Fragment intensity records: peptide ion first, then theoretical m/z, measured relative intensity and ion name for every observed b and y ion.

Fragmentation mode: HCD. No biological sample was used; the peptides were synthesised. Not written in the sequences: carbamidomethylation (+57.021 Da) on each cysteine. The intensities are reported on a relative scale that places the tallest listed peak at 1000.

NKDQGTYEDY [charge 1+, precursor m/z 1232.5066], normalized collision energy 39
-----
182.081: 320 <y1>
243.145: 820 <b2>
297.108: 226 <y2>
358.172: 1000 <b3>
426.151: 30 <y3>
486.231: 103 <b4>
-----

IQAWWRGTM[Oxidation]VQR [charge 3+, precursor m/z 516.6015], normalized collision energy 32
-----
175.119: 225 <y1>
242.150: 207 <b2>
313.187: 52 <b3>
432.229: 80 <y7^2>
525.269: 140 <y8^2>
618.309: 235 <y9^2>
650.329: 592 <y5>
653.827: 1000 <y10^2>
707.350: 111 <y6>
717.857: 434 <y11^2>
-----

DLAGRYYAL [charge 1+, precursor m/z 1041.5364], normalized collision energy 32
-----
229.118: 95 <b2>
300.155: 83 <b3>
357.177: 35 <b4>
513.278: 276 <b5>
676.341: 55 <b6>
685.367: 35 <y5>
742.388: 32 <y6>
813.425: 119 <y7>
839.405: 40 <b7>
910.442: 107 <b8>
926.509: 1000 <y8>
-----

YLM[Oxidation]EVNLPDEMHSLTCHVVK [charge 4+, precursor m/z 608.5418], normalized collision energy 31
-----
147.113: 172 <y1>
173.128: 96 <y3^2>
246.181: 137 <y2>
277.155: 71 <b2>
345.250: 40 <y3>
424.190: 118 <b3>
482.309: 29 <y4>
518.246: 324 <y13^3>
540.785: 43 <y9^2>
553.233: 158 <b4>
606.305: 24 <y10^2>
642.339: 51 <y5>
652.301: 166 <b5>
670.826: 77 <y11^2>
728.340: 170 <y12^2>
743.387: 74 <y6>
766.344: 266 <b6>
776.866: 1000 <y13^2>
833.408: 30 <y14^2>
856.471: 92 <y7>
879.428: 50 <b7>
890.429: 46 <y15^2>
943.503: 144 <y8>
1080.562: 88 <y9>
-----